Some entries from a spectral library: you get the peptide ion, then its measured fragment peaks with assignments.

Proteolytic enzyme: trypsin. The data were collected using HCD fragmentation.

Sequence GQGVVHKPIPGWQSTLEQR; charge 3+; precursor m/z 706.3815
101.071	10	Imm-Q
110.071	57	Imm-H
120.081	13	?
129.066	12	?
129.102	60	?
136.076	10	?
155.082	12	internal-PG
159.092	40	Imm-W
169.061	29	b2-NH3
175.119	24	y1
183.150	16	?
186.088	44	b2
237.135	22	internal-VH
243.109	36	b3
266.162	39	internal-HK
303.178	30	y2
314.183	14	a4
341.161	13	internal-PGW
342.179	12	b4
365.230	14	internal-VHK
393.225	12	b8-H2O++
432.221	14	y3
469.220	13	internal-PGWQ
476.299	11	internal-HKPI
521.321	12	?
545.306	15	y4
578.305	20	b6
601.302	46	y10++
646.354	28	y5
731.458	10	?
733.385	100	y6
770.420	12	y13++
844.419	20	y7-NH3
861.444	57	y7
916.538	33	b9
937.934	9	?
1047.524	16	y8
1104.545	37	y9
1201.598	58	y10
1411.736	64	y12
Confidence in the match: firm

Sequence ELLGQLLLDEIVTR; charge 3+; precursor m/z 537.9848
102.055	21	a1
110.071	16	?
120.081	57	?
129.102	40	?
130.065	25	?
132.081	15	?
136.076	91	?
143.118	27	?
157.134	22	?
159.092	66	?
170.060	100	?
171.113	19	?
175.119	75	y1
183.149	48	?
186.087	17	?
197.129	14	?
201.124	14	?
215.139	29	a2
227.176	15	?
227.271	42	?
243.134	16	b2
289.134	22	?
299.172	29	internal-LGQ
323.654	14	?
338.208	15	b3-H2O
375.235	37	y3
411.081	19	?
488.318	29	y4
563.262	16	?
571.767	21	?
572.271	46	?
589.768	16	?
617.363	36	y5
639.303	24	?
663.302	17	?
677.337	22	?
712.837	25	?
732.389	65	y6
794.439	15	?
845.473	45	y7
Confidence in the match: firm

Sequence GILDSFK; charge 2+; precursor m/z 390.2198
120.081	9	Imm-F
129.102	10	y1-H2O
130.086	6	y1-NH3
143.118	100	a2
147.113	15	y1
171.113	9	b2
201.123	2	internal-LD-CO
203.066	1	internal-DS
207.113	5	internal-SF-CO
229.118	8	internal-LD
235.108	1	internal-SF
276.171	2	y2-H2O
294.181	12	y2
298.140	6	internal-LDS-H2O
316.150	10	internal-LDS
332.124	2	?
363.203	1	y3-H2O
381.213	22	y3
417.213	4	?
435.224	3	?
445.208	2	?
478.230	3	y4-H2O
479.213	1	y4-NH3
496.240	21	y4
591.314	3	y5-H2O
609.324	51	y5
Confidence in the match: firm

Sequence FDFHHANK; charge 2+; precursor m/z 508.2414
110.071	35	Imm-H
120.081	100	Imm-F
129.102	29	y1-H2O
130.086	13	y1-NH3
133.061	12	?
147.113	15	y1
201.123	8	?
209.104	10	internal-HA
217.097	8	?
226.119	5	?
235.108	15	a2
261.156	10	y2
263.103	11	b2
275.125	9	internal-HH
285.135	7	internal-FH
303.659	7	y5++
332.193	7	y3
377.193	8	y6++
400.162	7	internal-DFH
422.194	7	internal-FHH
434.707	6	y7++
451.241	4	y4-H2O
452.226	4	y4-NH3
469.252	20	y4
484.263	4	?
485.266	7	?
519.236	6	a4
537.221	5	internal-DFHH
547.231	6	b4
606.311	10	y5
608.258	6	?
656.294	7	a5
684.289	6	b5
753.379	8	y6
755.326	4	b6
784.414	4	?
785.416	8	?
786.419	13	?
868.406	9	y7
915.461	10	?
Confidence in the match: firm

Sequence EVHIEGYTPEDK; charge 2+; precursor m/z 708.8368
110.071	100	Imm-H
129.102	23	y1-H2O
130.086	16	y1-NH3
147.113	28	y1
201.123	13	a2
223.155	31	internal-HI-CO
227.103	11	internal-PE
227.280	21	?
237.135	7	internal-VH
244.129	7	y2-H2O
251.150	17	internal-HI
262.140	52	y2
342.130	27	internal-PED
348.167	50	b3-H2O
366.177	89	b3
380.194	7	internal-HIE
433.257	9	?
452.215	7	?
461.251	9	b4-H2O
470.224	15	y4-H2O
479.261	17	b4
488.235	96	y4
589.283	18	y5
590.297	9	b5-H2O
594.780	49	y10++
608.304	12	b5
665.327	7	b6
683.315	11	?
699.833	13	precursor-H2O++
701.327	10	?
800.400	7	a7
809.369	30	y7
828.387	12	b7
893.417	9	?
911.427	9	b8-H2O
920.401	13	y8-H2O
929.436	9	b8
938.411	60	y8
1051.492	38	y9
1188.550	8	y10
Confidence in the match: firm